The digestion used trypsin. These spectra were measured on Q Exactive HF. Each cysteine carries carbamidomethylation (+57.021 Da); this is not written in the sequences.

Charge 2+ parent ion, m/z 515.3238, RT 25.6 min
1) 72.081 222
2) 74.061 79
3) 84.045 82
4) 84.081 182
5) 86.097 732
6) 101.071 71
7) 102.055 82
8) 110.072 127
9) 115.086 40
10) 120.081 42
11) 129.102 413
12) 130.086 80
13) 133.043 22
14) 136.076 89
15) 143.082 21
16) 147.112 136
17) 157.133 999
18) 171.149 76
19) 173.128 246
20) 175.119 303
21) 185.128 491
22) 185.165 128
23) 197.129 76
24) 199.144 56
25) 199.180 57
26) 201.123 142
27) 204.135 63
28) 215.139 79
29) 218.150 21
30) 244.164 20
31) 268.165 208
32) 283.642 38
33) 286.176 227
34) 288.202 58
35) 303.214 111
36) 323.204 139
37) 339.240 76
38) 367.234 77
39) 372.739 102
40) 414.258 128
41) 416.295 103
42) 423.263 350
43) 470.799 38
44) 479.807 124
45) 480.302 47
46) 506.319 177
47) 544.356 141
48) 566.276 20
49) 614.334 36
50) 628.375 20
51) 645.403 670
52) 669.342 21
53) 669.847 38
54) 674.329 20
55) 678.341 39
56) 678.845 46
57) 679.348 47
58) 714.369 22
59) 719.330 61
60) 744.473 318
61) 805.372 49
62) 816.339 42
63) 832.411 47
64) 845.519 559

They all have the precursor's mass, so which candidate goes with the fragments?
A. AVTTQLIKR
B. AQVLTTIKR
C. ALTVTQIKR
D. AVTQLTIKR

C
The number of matched b and y ions is 4 for A, 4 for B, 13 for C and 4 for D.

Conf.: confident
Interpreted peaks:
y_1: 175.119
y_2: 303.214
y_3: 416.295
y_4: 544.356
y_5: 645.403
y_5²⁺: 323.204
y_6: 744.473
y_6²⁺: 372.739
y_7: 845.519
y_7²⁺: 423.263
y_8²⁺: 479.807
b_2: 185.128
b_3: 286.176
y_5-NH3: 628.375
y_7-H2O²⁺: 414.258
y_8-H2O²⁺: 470.799
b_3-H2O: 268.165
b_4-H2O: 367.234
a_2: 157.133
p-H2O²⁺: 506.319
internal-TV-CO: 173.128
internal-LT-H2O: 197.129
internal-TV: 201.123
internal-LT: 215.139
imm V: 72.081
imm T: 74.061
imm Q-NH3: 84.045
imm K-NH3: 84.081
imm L/I: 86.097
imm Q: 101.071